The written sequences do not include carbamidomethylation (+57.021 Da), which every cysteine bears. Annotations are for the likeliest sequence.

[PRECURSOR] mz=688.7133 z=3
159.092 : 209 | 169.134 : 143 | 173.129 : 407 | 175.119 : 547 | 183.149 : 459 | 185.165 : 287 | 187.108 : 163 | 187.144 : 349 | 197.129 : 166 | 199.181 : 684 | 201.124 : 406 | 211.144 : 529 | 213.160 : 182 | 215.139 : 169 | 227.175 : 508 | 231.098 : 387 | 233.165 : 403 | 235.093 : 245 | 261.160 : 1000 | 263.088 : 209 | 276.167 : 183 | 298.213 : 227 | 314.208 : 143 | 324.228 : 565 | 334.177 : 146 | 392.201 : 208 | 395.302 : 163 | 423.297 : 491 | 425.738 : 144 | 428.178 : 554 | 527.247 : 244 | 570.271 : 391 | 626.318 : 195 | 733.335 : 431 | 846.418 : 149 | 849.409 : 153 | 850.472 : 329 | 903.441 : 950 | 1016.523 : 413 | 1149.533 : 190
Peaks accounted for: 175.119 y1+, 276.167 y2+, 570.271 y4+, 733.335 y5+, 846.418 y6+, 903.441 y7+, 1016.523 y8+, 211.144 b2+, 324.228 b3+, 423.297 b4+, 850.472 b8+, 183.149 a2+, 395.302 a4+, 334.177 int. GLY, 428.178 int. PSQD, 527.247 int. PSQDV, 626.318 int. PSQDVV
Candidate: PIIVPSQDVVLGLYYMTR, probability 99%
Modifications: none | Calculated monoisotopic mass: 2063.1125 Da | Mass error: +2.7 ppm | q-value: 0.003 | Residues whose order the peaks leave open: P1-I2, P5-D8, Y15-M16

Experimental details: The specimen is from Vibrio anguillarum. Proteins were cut into peptides with trypsin. Peptides were fragmented with HCD and the spectra were recorded on Q Exactive.